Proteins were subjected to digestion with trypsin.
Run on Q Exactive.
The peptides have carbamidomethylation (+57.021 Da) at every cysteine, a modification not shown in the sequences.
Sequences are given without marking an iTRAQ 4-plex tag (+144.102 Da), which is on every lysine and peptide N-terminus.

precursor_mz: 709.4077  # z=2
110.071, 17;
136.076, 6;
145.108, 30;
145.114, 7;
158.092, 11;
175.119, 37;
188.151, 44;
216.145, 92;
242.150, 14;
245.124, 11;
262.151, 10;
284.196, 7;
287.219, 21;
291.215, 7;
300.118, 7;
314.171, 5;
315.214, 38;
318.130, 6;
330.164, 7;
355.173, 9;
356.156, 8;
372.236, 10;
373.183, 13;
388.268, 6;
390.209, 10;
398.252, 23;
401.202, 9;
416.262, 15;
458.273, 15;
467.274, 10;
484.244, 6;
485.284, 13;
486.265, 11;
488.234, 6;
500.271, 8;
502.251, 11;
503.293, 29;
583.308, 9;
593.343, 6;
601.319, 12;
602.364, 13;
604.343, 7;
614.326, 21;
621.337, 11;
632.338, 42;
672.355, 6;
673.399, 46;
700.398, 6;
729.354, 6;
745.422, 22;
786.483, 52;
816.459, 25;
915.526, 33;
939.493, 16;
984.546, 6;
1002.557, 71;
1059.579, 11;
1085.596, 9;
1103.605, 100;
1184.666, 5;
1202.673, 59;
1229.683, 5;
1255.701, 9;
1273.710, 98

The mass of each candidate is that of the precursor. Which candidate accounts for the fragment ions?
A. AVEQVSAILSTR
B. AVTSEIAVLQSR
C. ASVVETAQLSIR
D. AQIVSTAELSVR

Option B, AVTSEIAVLQSR. Matched b and y ions: 5 for A, 17 for B, 3 for C and 3 for D.

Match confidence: 99%
Peak identities:
- tag ion, 145.108
- y1-17, 158.092
- y1, 175.119
- a1, 188.151
- b1, 216.145
- internal LQ, 242.150
- y2-17, 245.124
- y2, 262.151
- internal IAV, 284.196
- a2, 287.219
- internal TSE-18, 300.118
- internal EIA, 314.171
- b2, 315.214
- internal TSE, 318.130
- internal SEI, 330.164
- y3-17, 373.183
- a3, 388.268
- y3, 390.209
- b3-18, 398.252
- internal SEIA, 401.202
- b3, 416.262
- b4-18, 485.284
- y4-17, 486.265
- b4, 503.293
- y5, 602.364
- a5, 604.343
- b5-18, 614.326
- b5, 632.338
- y6, 673.399
- p-18^2+, 700.398
- b6, 745.422
- y7, 786.483
- b7, 816.459
- b8, 915.526
- y9-18, 984.546
- y9, 1002.557
- y10-18, 1085.596
- y10, 1103.605
- y11-18, 1184.666
- y11, 1202.673